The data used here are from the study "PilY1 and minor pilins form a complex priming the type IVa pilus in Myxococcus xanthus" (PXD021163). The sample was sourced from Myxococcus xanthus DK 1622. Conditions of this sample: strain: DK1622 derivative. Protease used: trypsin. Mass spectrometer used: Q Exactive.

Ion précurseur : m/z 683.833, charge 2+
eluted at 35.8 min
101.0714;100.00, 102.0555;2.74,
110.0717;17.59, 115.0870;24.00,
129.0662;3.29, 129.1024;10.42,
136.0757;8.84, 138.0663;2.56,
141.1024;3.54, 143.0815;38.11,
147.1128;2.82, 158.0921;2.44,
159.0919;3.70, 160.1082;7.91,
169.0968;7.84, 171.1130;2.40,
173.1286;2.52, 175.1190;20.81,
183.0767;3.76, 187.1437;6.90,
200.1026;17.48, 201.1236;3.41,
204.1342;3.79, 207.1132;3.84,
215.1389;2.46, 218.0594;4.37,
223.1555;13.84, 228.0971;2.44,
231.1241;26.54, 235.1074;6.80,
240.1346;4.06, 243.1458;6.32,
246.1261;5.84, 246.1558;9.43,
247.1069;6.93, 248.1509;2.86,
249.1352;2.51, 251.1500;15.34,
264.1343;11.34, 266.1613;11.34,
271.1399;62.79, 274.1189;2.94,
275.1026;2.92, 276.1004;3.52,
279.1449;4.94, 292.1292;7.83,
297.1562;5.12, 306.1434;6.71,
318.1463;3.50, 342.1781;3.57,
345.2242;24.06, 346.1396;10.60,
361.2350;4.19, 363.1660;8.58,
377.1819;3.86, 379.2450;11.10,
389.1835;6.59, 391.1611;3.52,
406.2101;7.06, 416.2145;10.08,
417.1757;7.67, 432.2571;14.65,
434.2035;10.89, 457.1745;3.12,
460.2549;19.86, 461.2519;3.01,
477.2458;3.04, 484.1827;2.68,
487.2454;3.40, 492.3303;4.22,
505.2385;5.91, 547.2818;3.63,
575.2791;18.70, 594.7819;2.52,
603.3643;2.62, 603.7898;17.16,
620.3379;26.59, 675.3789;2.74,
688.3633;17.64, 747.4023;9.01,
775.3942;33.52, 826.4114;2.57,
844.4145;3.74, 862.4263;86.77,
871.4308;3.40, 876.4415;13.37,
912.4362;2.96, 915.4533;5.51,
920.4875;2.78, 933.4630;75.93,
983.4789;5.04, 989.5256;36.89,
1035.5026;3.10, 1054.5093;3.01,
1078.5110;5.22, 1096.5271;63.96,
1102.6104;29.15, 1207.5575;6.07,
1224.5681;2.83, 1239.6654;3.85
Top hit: AAQYASSIDDVAR
Match probability: 0.99
Could also be: none close
PTMs: none
Formula: C57H91N17O22
Share of listed intensity explained: 63%
Bond coverage: 11 of 12
Source protein: Peptidase M1 membrane alanine aminopeptidase domain-containing protein (MXAN_3159, Q1D7L1)
Residues: 444-456
Explained peaks: immonium Q = 101.0714; y8+ = 862.4263; y9+ = 933.4630; y10+ = 1096.5271; b3+ = 271.1399; b2+ = 143.0815; y7+ = 775.3942; y3+ = 345.2242; a2+ = 115.0870; y1+ = 175.1190; y4+ = 460.2549; y5+ = 575.2791; y6+ = 688.3633; int(AQ) = 200.1026; y11-H2O++ = 603.7898; int(QY-CO) = 264.1343; b4+ = 434.2035; y2+ = 246.1558; immonium Y = 136.0757; int(AQY) = 363.1660; int(QY) = 292.1292; b4-NH3+ = 417.1757; a4+ = 406.2101; int(YA) = 235.1074; a3+ = 243.1458; y11-NH3+ = 1207.5575; b5+ = 505.2385; y9-H2O+ = 915.4533; y10-H2O+ = 1078.5110; int(YA-CO) = 207.1132; y8-H2O+ = 844.4145; int(SI) = 201.1236; a5+ = 477.2458; int(SI-CO) = 173.1286; y1-NH3+ = 158.0921; int(VA) = 171.1130
Probable second peptide in the scan: KHILESIDGSLR, 2+, precursor 684.38. Ions: b2+ = 266.1613; b3+ = 379.2450; y4+ = 432.2571; b4+ = 492.3303; y5+ = 547.2818; y7+ = 747.4023; y8+ = 876.4415; y9+ = 989.5256; y10+ = 1102.6104; y11+ = 1239.6654